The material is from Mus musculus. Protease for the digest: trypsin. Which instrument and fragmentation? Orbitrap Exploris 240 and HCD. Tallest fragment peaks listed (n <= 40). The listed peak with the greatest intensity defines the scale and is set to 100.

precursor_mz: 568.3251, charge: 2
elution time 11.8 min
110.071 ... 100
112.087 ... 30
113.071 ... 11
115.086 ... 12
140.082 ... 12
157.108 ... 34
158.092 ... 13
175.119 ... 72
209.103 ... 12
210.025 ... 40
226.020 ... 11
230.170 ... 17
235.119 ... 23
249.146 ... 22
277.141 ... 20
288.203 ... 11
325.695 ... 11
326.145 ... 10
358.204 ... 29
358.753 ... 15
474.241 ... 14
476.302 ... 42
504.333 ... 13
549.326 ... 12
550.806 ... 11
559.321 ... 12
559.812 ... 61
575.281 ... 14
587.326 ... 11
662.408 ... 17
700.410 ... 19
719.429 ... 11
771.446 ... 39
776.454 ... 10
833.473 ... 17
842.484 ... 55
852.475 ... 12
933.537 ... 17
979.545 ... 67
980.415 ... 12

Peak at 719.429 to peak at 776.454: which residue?
The interval measures 57.025 and matches glycine (G), residue mass 57.021.

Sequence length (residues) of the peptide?
11 amino acid residues.

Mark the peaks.
175.119  y1
474.241  y5
587.326  y6
700.410  y7
771.446  y8
842.484  y9
979.545  y10
549.326  b5
662.408  b6
719.429  b7
776.454  b8
833.473  b9
157.108  y1-H2O
158.092  y1-NH3
277.141  b2-NH3
559.321  prec-H2O^2
559.812  prec-NH3^2
209.103  internal-HA
110.071  immonium H
112.087  immonium R-NH3

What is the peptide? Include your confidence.
RHAALLGGGQR
Certainty: high
Other candidates: none

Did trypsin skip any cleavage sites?
1 altogether: after R1.

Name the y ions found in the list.
y1, y5, y6, y7, y8, y9 and y10.

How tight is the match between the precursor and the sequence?
Since the calculated m/z is 568.3258, the error works out to -1.2 ppm.

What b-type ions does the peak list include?
b5, b6, b7, b8 and b9.